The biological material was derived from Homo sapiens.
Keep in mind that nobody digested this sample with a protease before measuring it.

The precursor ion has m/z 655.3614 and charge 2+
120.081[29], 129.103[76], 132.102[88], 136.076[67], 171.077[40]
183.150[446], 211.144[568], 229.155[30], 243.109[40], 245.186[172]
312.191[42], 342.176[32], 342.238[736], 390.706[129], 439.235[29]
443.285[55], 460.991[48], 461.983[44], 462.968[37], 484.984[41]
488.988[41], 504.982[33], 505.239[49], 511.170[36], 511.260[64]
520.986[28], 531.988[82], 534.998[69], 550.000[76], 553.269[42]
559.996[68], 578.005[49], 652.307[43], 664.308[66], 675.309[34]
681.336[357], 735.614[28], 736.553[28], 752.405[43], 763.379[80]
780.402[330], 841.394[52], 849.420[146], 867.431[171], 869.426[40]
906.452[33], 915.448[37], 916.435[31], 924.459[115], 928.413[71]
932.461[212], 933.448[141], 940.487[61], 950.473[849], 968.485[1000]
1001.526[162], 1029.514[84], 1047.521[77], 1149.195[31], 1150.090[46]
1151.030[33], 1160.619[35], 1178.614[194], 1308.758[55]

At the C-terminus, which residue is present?
Leucine or isoleucine (L/I)

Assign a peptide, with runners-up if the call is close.
KFYNQVSTPLL (99%)

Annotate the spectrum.
Imm-F at 120.081, y1 at 132.102, Imm-Y at 136.076, int. PL-CO at 183.150, int. PL at 211.144, int. NQ at 243.109, y2 at 245.186, int. TPL at 312.191, int. NQV at 342.176, y3 at 342.238, b6++ at 390.706, b3 at 439.235, y4 at 443.285, int. YNQV at 505.239, b4 at 553.269, b5-NH3 at 664.308, b5 at 681.336, a6 at 752.405, b6-NH3 at 763.379, b6 at 780.402, b7-H2O at 849.420, b7 at 867.431, a8 at 940.487, b8-H2O at 950.473, b8 at 968.485, b9-H2O at 1047.521, b10-H2O at 1160.619, b10 at 1178.614

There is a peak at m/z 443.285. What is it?
m/z 443.285 is y4: the last 4 residues (TPLL), charge 1+.

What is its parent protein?
Inter-alpha-trypsin inhibitor heavy chain H2 (ITIH2, P19823), residues 488 to 498.

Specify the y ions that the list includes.
y1, y2, y3 and y4.

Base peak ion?
The peak at m/z 968.485 belongs to b8, i.e. the first 8 residues (KFYNQVST), charge 1+.